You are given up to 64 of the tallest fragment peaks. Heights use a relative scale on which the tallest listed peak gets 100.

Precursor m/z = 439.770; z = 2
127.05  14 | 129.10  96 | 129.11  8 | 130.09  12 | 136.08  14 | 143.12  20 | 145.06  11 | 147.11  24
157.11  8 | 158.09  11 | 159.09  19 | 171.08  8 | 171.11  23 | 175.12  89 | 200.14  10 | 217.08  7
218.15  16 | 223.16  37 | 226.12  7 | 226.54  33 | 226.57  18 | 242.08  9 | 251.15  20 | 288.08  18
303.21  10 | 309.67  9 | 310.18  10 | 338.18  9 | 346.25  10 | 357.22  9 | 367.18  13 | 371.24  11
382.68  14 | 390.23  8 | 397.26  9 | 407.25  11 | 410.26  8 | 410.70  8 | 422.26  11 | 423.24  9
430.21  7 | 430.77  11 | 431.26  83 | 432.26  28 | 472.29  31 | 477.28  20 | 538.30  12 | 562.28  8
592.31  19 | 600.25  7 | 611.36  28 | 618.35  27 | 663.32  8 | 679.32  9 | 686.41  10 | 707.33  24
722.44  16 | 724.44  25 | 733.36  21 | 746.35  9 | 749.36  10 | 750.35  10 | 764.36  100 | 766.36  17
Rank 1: HIRPLSR
ID confidence: leaning
Neutral mass: 877.525 Da
Assignments:
* 175.12 = y1
* 431.26 = prec-NH3++
* 223.16 = a2
* 472.29 = y4
* 611.36 = y5-NH3
* 724.44 = y6-NH3
* 251.15 = b2
* 158.09 = y1-NH3
* 371.24 = y6++
* 407.25 = b3
* 430.77 = prec-H2O++
* 686.41 = b6-H2O
* 357.22 = y3-H2O
* 390.23 = b3-NH3
* 157.11 = y1-H2O
* 129.11 = R immonium
Likely interfering peptide: LGDDMKAK/2 at m/z 439.23, with y1 147.11, b2 171.11, y2 218.15, y3 346.25, y4 477.28, y5 592.31, y7 764.36

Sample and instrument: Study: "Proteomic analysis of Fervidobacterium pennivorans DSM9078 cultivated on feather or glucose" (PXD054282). Source organism: Fervidobacterium pennivorans DSM 9078. Recorded for this sample: strain: DSM 9078; genome: CP003260. The peptides result from digestion with trypsin. The spectra were recorded on Orbitrap Exploris 480.